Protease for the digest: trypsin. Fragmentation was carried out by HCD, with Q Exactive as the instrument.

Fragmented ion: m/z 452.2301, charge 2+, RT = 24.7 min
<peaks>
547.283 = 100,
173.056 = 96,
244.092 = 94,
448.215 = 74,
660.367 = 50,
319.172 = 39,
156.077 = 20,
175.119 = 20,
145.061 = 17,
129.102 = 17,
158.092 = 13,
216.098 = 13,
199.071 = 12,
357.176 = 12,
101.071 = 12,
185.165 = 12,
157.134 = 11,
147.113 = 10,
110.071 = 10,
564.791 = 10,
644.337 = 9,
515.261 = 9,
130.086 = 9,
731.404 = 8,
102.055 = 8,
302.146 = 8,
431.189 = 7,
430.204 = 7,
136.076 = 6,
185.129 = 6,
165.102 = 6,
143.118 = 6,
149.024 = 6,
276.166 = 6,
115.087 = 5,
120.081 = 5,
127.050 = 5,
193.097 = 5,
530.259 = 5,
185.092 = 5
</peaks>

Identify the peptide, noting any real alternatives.
DGALVEGSR [confident]

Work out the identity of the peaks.
102.055 -> immonium E, 145.061 -> a2+, 157.134 -> internal AL-CO, 158.092 -> y1-NH3+, 173.056 -> b2+, 175.119 -> y1+, 185.129 -> internal AL, 216.098 -> a3+, 244.092 -> b3+, 302.146 -> y3-NH3+, 319.172 -> y3+, 357.176 -> b4+, 430.204 -> y4-H2O+, 431.189 -> y4-NH3+, 448.215 -> y4+, 530.259 -> y5-NH3+, 547.283 -> y5+, 660.367 -> y6+, 731.404 -> y7+

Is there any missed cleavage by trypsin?
No missed cleavages.

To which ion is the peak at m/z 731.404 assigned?
That peak, m/z 731.404, is y7+: the last 7 residues (ALVEGSR), charge 1+.

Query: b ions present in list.
b2, b3 and b4.